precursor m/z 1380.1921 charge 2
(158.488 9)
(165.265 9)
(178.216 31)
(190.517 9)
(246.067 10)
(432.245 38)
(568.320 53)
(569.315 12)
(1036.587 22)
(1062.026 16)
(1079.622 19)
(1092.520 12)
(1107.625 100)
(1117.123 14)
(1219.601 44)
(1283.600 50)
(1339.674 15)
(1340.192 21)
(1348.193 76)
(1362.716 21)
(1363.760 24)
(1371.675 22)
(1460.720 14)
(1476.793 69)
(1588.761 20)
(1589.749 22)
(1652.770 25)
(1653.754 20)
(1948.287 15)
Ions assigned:
432.245	y4
1283.600	y11
1652.770	y15
568.320	b5
1036.587	b9
1107.625	b10 +A
1476.793	b14
1219.601	y11-CH4SO
1588.761	y15-CH4SO
1348.193	parent-CH4SO²⁺
1371.675	parent-NH3²⁺
Call: RKPADLQNLAPGTNPPFM(ox)TFDGEVK [low]
Neutral mass: 2758.370 Da

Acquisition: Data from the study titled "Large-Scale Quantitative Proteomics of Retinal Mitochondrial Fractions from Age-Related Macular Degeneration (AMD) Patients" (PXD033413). Taxonomy: Homo sapiens. Conditions of this sample: material: retinal pigment epithelium, organelle-enriched fraction; clinical group: early AMD (Minnesota Grading System stage 2). Proteins were digested with trypsin. Which instrument? Orbitrap Fusion Lumos.